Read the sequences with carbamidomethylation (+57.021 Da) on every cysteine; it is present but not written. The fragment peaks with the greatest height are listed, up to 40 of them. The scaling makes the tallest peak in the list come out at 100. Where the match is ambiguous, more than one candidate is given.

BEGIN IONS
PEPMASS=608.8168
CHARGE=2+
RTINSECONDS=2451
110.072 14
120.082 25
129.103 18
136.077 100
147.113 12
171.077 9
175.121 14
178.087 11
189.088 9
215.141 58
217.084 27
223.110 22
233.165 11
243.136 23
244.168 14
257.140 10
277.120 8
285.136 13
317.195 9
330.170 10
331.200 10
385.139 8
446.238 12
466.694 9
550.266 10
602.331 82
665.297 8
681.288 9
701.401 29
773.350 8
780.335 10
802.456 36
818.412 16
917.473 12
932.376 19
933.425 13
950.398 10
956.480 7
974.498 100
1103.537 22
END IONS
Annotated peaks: 175.121 [y1]; 317.195 [y3]; 446.238 [y4]; 602.331 [y6]; 701.401 [y7]; 802.456 [y8]; 917.473 [y9]; 974.498 [y10]; 1103.537 [y11]; 243.136 [b2]; 956.480 [y10-H2O]; 215.141 [a2]; 189.088 [internal N(deam)T-CO]; 217.084 [internal N(deam)T]
Candidate peptides:
1. LEGN(deam)TVGVEAAR [99%]
Modifications: deamidation on N4
Elemental formula: C50H85N15O20
Species: Homo sapiens

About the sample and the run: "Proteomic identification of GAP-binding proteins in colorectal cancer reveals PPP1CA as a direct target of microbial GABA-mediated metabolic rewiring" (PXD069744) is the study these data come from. The sample was taken from Homo sapiens. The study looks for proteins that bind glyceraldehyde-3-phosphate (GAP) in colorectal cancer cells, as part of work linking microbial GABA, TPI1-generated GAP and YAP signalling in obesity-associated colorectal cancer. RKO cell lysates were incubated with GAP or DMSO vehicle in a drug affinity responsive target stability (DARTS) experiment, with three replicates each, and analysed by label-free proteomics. Sample conditions: strain: RKO; material: cell lysate; health: colorectal cancer; treatment: glyceraldehyde 3-phosphate. The proteins underwent trypsin digestion. Run on Orbitrap Fusion Lumos, fragmented with HCD.